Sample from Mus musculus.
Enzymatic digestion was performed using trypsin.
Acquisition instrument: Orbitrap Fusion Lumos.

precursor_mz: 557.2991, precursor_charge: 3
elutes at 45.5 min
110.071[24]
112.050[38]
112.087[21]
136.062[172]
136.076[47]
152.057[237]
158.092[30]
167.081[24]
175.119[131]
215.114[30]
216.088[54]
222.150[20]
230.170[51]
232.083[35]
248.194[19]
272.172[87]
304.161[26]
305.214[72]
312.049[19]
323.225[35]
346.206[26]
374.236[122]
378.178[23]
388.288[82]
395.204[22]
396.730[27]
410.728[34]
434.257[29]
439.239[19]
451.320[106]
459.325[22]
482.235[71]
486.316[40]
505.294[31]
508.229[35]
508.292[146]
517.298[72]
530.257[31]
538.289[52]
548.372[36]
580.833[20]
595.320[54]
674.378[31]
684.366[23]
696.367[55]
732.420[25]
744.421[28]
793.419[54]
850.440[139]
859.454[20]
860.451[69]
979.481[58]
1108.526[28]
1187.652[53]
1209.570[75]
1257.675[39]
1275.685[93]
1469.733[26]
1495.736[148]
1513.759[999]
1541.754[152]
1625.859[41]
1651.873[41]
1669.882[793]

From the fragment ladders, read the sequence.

For the precursor at m/z 557.2991 in charge state 3+, the neutral mass is 1668.875 Da.

y-ion ladder, read starting at the C-terminus, from H2O plus a proton (19.018):
y1 175.119: +156.101 = R
y3 395.204: +220.085 = tentatively G + Y, order unknown
y4 482.235: +87.031 = S
y5 595.320: +113.085 = L/I
y6 696.367: +101.047 = T
y7 793.419: +97.052 = P
y8 850.440: +57.021 = G
y9 979.481: +129.041 = E
y10 1108.526: +129.045 = E
y11 1209.570: +101.044 = T
Step from the last y ion to MH+: 460.31 = R with the terminal +304.21

Sequence with mass gaps: (tmtpro)-RTEEGPTLS[gap 220.085]R. Leu and Ile weigh the same, so both are written L.

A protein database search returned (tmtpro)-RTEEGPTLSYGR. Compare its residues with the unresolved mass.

220.085 = YG (calculated 220.085)
Total: 1668.876 Da calculated, 1668.875 Da from the precursor.

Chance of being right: 99%
Explained peaks:
- parent, 1669.882
- y8, 850.440
- y1, 175.119
- b9, 1275.685
- y11, 1209.570
- intact tag, 305.214
- y4, 482.235
- y9, 979.481
- y6, 696.367
- y5, 595.320
- y7, 793.419
- b7 2+, 538.289
- imm Y, 136.076
- b9-H2O, 1257.675
- b4 2+, 410.728
- b3-NH3, 674.378
- y1-NH3, 158.092
- y2-NH3, 215.114
- y10, 1108.526
- b3 2+, 346.206
- y3-NH3, 378.178
- y3, 395.204
- imm R-NH3, 112.087
- b5-H2O, 859.454
- b5 2+, 439.239